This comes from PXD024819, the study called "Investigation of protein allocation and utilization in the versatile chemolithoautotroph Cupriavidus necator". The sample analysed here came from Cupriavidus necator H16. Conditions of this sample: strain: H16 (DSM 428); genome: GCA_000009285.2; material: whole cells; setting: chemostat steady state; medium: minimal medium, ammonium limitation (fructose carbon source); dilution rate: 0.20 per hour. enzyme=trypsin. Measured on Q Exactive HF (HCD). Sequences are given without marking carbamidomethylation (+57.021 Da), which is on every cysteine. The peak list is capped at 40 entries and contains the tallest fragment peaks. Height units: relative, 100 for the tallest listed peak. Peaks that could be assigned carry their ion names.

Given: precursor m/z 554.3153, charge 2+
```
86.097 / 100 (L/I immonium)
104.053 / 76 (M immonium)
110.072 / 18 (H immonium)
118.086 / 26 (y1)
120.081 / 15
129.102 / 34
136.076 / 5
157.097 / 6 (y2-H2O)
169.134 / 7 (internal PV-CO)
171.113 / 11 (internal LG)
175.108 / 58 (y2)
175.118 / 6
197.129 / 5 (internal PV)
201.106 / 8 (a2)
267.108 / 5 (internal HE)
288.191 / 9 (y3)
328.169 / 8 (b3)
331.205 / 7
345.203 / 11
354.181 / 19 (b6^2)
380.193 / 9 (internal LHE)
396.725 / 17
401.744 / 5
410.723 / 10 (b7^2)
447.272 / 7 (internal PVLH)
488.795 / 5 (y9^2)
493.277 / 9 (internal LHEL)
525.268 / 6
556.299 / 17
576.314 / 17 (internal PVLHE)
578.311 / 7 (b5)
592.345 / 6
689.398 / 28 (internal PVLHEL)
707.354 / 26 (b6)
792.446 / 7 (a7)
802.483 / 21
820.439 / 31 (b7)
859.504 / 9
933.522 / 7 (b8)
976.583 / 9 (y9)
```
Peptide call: MPVLHELLGV
Confidence: near certain
Calculated monoisotopic mass: 1106.6158 Da | Mass error: +0.2 ppm | Matched intensity: 77% | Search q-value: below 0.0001 | Stretches of unproven order: P2-V3, L4-H5